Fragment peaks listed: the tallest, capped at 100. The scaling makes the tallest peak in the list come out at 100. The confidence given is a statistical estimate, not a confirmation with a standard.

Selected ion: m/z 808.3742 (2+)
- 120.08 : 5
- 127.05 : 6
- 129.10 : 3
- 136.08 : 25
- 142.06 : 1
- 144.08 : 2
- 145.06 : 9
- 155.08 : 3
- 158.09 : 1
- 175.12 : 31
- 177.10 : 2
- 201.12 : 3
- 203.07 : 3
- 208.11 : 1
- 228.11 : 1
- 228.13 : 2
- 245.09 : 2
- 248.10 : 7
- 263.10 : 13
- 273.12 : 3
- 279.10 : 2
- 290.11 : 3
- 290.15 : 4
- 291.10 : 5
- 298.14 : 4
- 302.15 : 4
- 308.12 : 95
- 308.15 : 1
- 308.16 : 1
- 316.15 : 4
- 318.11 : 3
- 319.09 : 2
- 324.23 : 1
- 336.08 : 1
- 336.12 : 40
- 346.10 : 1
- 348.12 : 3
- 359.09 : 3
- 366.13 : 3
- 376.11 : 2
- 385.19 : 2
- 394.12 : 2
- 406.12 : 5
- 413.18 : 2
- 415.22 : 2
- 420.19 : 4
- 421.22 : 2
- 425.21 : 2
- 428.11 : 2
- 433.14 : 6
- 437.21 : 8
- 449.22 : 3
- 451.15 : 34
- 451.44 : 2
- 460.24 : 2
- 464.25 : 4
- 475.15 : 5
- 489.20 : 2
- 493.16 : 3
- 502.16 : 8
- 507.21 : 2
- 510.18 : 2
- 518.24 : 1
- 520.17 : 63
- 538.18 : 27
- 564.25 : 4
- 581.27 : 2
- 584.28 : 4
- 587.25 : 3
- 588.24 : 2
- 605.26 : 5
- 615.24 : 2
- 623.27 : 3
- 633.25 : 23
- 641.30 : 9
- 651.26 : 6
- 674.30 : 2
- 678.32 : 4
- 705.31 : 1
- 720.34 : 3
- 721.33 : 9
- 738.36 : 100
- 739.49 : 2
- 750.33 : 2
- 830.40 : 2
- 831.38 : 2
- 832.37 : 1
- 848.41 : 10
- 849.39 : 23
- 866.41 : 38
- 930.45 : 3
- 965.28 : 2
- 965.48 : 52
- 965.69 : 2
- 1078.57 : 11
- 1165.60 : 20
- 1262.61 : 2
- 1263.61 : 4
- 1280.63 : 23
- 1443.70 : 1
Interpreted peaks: 120.08 -> Imm-F | 136.08 -> Imm-Y | 145.06 -> a1 | 155.08 -> int PG | 158.09 -> y1-NH3 | 175.12 -> y1 | 201.12 -> int SL | 203.07 -> int DS | 228.13 -> int VQ | 263.10 -> int FD | 273.12 -> y2-NH3 | 279.10 -> int YD | 290.15 -> y2 | 298.14 -> int DSL-H2O | 302.15 -> int PGF | 308.12 -> a2 | 316.15 -> int DSL | 318.11 -> b2-H2O | 336.12 -> b2 | 348.12 -> int YDS-H2O | 366.13 -> int YDS | 415.22 -> int DSLV | 420.19 -> y3-NH3 | 433.14 -> b3-H2O | 437.21 -> y3 | 449.22 -> int PGFF | 451.15 -> b3 | 510.18 -> a4 | 520.17 -> b4-H2O | 538.18 -> b4 | 564.25 -> int PGFFD | 584.28 -> y4 | 623.27 -> a5 | 633.25 -> b5-H2O | 641.30 -> y5 | 651.26 -> b5 | 720.34 -> y6-H2O | 721.33 -> y6-NH3 | 738.36 -> y6 | 750.33 -> b6 | 848.41 -> y7-H2O | 849.39 -> y7-NH3 | 866.41 -> y7 | 965.48 -> y8 | 1078.57 -> y9 | 1165.60 -> y10 | 1262.61 -> y11-H2O | 1280.63 -> y11 | 1443.70 -> y12
Best hit: [Carbamidomethyl]-DYDSLVQPGFFDR
Confidence: 0.85
Not ruled out: anything else (confidence 0.15)
Modified residues: carbamidomethylation on the N-terminus; Monoisotopic mass: 1614.7314 Da; Precursor error: +1.5 ppm; Explained intensity: 85%; Bond coverage: 12 of 12; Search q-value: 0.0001; Neutral mass: 1614.734 Da

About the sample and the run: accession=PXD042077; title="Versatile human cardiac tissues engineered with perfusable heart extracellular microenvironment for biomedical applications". The material is from Sus scrofa domesticus. Recorded for this sample: material: decellularized heart extracellular matrix hydrogel. Enzymatic digestion was performed using trypsin. Which instrument and fragmentation? Q Exactive HF and HCD.